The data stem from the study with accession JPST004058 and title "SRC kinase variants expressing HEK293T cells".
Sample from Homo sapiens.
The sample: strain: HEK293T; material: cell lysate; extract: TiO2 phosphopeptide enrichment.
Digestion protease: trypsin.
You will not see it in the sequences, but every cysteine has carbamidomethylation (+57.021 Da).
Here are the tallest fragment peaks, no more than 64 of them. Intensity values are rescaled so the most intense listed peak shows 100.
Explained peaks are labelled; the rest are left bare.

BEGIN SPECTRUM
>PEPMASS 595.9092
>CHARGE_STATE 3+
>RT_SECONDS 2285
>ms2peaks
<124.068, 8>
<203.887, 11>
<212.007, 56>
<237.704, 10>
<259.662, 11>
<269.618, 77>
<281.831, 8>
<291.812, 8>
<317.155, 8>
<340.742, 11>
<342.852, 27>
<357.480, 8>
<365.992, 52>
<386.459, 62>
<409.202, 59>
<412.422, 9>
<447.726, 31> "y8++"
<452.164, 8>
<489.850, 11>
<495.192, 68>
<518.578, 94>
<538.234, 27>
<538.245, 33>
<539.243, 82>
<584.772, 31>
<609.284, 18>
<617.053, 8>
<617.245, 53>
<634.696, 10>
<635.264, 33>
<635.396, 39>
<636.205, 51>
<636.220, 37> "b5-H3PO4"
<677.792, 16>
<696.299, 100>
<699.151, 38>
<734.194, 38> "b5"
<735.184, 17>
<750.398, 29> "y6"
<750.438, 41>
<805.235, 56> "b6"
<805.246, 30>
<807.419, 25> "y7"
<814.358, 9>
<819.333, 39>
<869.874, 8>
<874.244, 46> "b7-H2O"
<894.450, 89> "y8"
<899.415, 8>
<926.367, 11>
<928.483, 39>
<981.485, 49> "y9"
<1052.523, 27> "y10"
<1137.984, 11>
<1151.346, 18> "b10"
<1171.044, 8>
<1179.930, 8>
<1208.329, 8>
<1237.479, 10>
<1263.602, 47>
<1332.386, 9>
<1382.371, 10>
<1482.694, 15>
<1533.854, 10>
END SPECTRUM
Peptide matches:
  RNS[Phospho]S[Phospho]EASSGDFLDLK [90%]
Modifications: phosphorylation on S3 and phosphorylation on S4; Calculated monoisotopic mass: 1784.7019 Da; Error: +2.1 ppm; Explained intensity: 23%; Bonds covered: 6 of 14; From protein: Jupiter microtubule associated homolog 1 (JPT1, Q9UK76); Protein positions: 85-99; Observed mass: 1784.706 Da; Stretches of unproven order: R1-E5, F11-K15